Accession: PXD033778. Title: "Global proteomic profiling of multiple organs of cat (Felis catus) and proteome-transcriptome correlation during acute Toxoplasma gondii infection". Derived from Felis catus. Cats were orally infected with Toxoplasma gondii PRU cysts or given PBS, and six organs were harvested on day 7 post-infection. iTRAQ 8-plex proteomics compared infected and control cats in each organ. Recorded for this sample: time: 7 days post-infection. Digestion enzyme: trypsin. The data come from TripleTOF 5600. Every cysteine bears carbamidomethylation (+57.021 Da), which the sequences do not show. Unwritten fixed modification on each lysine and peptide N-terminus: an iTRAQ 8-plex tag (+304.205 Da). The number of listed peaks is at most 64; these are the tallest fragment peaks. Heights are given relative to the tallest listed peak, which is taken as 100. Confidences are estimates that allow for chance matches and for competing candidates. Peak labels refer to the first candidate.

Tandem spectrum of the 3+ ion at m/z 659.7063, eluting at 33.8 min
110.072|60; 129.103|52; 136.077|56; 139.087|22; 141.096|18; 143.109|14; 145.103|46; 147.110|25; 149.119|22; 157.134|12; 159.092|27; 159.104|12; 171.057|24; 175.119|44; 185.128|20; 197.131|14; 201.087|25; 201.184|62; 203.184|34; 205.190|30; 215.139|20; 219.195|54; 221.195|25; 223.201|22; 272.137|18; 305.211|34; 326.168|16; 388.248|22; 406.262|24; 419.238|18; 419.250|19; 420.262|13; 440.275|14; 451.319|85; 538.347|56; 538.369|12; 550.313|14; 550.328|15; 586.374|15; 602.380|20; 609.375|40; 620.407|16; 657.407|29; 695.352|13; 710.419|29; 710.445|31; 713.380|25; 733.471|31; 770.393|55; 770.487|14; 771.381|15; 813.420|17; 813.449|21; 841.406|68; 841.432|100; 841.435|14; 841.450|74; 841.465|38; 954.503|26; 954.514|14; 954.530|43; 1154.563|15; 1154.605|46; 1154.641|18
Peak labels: [(451.319, "y1 +K"), (538.347, "y2 +S"), (609.375, "y3 +A"), (710.445, "y4 +T"), (406.262, "b1 +T"), (550.313, "b3 +GS"), (713.380, "b4 +Y"), (770.393, "b5 +G"), (841.435, "b6 +A"), (954.514, "b7 +L"), (1154.605, "b9 +AE"), (136.077, "immonium Y"), (305.211, "whole tag")]
Proposed peptides:
#1 TGSYGALAEITASK (near certain, 99%)
Chemical formula: C73[13C]14H145N21[15N]2O28 | Theoretical neutral mass: 1976.1040 Da | Matched intensity: 26% | Backbone bonds with an ion: 11 of 13 | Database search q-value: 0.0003 | Source protein: Protein phosphatase 1 regulatory subunit (PPP1R12A, A0ABI7X3W1) | Organism: Felis catus | Residues whose order the peaks leave open: G2-S3, A8-E9